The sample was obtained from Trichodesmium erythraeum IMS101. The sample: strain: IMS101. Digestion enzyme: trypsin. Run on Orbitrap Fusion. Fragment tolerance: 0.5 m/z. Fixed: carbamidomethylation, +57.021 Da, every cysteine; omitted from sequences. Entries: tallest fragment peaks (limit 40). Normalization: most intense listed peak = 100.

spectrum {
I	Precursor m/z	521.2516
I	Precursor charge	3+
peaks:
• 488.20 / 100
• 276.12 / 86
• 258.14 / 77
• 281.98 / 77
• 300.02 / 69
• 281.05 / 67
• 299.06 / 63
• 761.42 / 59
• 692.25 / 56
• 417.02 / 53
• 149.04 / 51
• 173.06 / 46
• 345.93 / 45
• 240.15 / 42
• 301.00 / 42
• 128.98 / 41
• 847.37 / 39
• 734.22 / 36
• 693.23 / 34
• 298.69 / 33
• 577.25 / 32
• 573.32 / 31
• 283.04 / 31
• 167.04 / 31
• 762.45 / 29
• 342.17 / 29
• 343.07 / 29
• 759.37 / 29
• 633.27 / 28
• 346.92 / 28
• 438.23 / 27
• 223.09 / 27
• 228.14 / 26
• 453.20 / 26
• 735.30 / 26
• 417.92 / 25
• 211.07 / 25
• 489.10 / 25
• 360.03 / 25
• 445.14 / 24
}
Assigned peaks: 276.12 y_2, 488.20 y_4, 438.23 y_7++, 228.14 b_2, 211.07 b_2-NH3, 489.10 y_4 M+1
Peptide call: VQTDGWHHIPDEK [highly likely, 90%]
Modified residues: none
Chemical formula: C69H100N20O22
Error: +0.6 ppm
Explained intensity: 17%
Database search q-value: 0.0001
Organism: Trichodesmium erythraeum
Neutral mass: 1560.733 Da
Stretches of unproven order: V1-Q2, T3-W6, H7-I9, P10-D11, E12-K13